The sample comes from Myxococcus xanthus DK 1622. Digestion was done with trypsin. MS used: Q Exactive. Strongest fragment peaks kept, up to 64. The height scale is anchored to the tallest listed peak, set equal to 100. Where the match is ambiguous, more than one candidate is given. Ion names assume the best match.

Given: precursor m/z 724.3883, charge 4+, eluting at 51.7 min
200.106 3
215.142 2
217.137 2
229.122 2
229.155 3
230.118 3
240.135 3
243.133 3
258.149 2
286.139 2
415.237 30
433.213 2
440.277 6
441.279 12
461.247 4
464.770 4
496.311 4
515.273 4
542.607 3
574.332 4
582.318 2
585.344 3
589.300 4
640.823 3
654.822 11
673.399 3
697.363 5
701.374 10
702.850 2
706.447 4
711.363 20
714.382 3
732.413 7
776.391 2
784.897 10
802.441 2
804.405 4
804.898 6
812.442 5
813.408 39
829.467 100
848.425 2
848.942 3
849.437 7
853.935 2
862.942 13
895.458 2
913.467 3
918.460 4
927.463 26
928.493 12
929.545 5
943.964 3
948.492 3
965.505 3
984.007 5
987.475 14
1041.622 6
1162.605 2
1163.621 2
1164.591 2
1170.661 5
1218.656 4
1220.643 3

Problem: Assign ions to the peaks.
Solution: 585.344 [y5]; 732.413 [y6]; 829.467 [y7]; 415.237 [y7^2]; 464.770 [y8^2]; 1041.622 [y9]; 1170.661 [y10]; 258.149 [b2]; 714.382 [b7]; 948.492 [b9]; 589.300 [b12^2]; 654.822 [b13^2]; 711.363 [b14^2]; 784.897 [b15^2]; 813.408 [b16^2]; 542.607 [b16^3]; 862.942 [b17^2]; 927.463 [b18^2]; 984.007 [b19^2]; 812.442 [y7-17]; 965.505 [y18-17^2]; 240.135 [b2-18]; 702.850 [b14-17^2]; 776.391 [b15-17^2]; 804.405 [b16-18^2]; 804.898 [b16-17^2]; 853.935 [b17-18^2]; 918.460 [b18-18^2]; 243.133 [EL internal]; 286.139 [GVE internal]; 515.273 [PFNR internal]

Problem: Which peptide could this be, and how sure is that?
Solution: KETGINAPHTAGMLFGVELVPFNRPAK (0.99)

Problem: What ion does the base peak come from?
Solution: You are looking at y7 at m/z 829.467, which corresponds to the last 7 residues (PFNRPAK), charge 1+.

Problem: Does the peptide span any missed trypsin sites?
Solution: 1, on the C-terminal side of K1.

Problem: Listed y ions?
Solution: y5, y6, y7, y8, y9 and y10.

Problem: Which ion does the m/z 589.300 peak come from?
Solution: m/z 589.300 is b12^2: the first 12 residues (KETGINAPHTAG), charge 2+.